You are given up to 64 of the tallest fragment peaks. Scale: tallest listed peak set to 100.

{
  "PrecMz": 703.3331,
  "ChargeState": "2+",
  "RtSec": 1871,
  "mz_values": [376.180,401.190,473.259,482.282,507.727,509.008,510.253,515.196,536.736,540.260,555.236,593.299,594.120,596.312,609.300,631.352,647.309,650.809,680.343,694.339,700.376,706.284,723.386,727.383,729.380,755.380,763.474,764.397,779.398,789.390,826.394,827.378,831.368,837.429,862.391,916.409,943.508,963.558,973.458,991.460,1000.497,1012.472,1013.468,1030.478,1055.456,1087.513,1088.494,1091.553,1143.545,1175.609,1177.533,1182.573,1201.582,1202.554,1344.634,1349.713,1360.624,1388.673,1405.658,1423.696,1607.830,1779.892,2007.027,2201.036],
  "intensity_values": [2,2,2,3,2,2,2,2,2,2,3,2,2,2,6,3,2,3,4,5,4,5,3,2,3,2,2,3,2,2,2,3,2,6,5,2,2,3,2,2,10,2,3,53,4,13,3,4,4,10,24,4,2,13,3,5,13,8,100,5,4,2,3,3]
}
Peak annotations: b(3) = 376.180; p-H2O++ = 694.339; b(6) = 700.376; y(5) = 706.284; b(7) = 837.429; y(6) = 862.391; y(7)-NH3 = 916.409; b(8) = 1000.497; y(8)-H2O = 1012.472; y(8)-NH3 = 1013.468; y(8) = 1030.478; b(9) = 1087.513; y(9) = 1177.533; b(10) = 1201.582; p = 1405.658
Putative peptide: DIFPARHYSNW, confident
Modifications: none | Molecular formula: C66H88N18O17 | Mass error: -4.1 ppm | Share of listed intensity explained: 59% | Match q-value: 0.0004 | Taxon: Homo sapiens | Precursor neutral mass: 1404.652 Da

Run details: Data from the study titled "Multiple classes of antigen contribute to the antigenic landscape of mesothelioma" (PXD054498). The sample under study is from Homo sapiens. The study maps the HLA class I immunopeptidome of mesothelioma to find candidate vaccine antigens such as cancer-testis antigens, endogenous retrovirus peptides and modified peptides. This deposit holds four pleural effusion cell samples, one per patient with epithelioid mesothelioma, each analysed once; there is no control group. Experimental condition: material: pleural effusion cells; clinical group: epithelioid malignant pleural mesothelioma; extract: HLA class I peptides (W6/32 immunoprecipitation). Was there a digestion step? No, the peptides were measured without protease treatment. Instrument of acquisition: Bruker Daltonics timsTOF series.